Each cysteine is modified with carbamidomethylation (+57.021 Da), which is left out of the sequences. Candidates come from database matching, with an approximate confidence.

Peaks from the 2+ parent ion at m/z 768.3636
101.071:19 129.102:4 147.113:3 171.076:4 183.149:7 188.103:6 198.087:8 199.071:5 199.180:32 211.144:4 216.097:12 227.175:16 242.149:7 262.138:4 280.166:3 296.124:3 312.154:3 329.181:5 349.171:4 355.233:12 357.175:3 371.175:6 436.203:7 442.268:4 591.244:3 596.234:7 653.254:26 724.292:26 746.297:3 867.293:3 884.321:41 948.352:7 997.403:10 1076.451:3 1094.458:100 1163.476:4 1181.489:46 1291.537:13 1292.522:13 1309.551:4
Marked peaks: y10 = 1094.458, y11 = 1181.489, y8 = 884.321, a2 = 199.180, y7 = 724.292, y6 = 653.254, immonium Q = 101.071, b2 = 227.175, y12-NH3 = 1292.522, y12-H2O = 1291.537, int QS = 216.097, b3 = 355.233, y9 = 997.403, int QS-H2O = 198.087, y5 = 596.234, int LQ = 242.149, y4 = 436.203, int PL-CO = 183.149, int PLC = 371.175, int QS-CO = 188.103, int LQS = 329.181, b4 = 442.268, y1-H2O = 129.102, y2 = 262.138, y3 = 349.171, y11-H2O = 1163.476, int PL = 211.144, y12 = 1309.551, y8-NH3 = 867.293, y10-H2O = 1076.451, y11++ = 591.244, y1 = 147.113
Peptide: LLQSPLCAGCSSDK
Chance of being right: 99%
Close rivals: none in contention
Error: +0.4 ppm; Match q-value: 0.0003

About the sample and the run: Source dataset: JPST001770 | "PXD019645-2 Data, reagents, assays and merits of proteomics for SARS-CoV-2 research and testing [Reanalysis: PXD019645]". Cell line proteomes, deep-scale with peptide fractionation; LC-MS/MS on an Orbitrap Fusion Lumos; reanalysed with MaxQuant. Digested with trypsin. For these measurements the instrument was Orbitrap Fusion Lumos.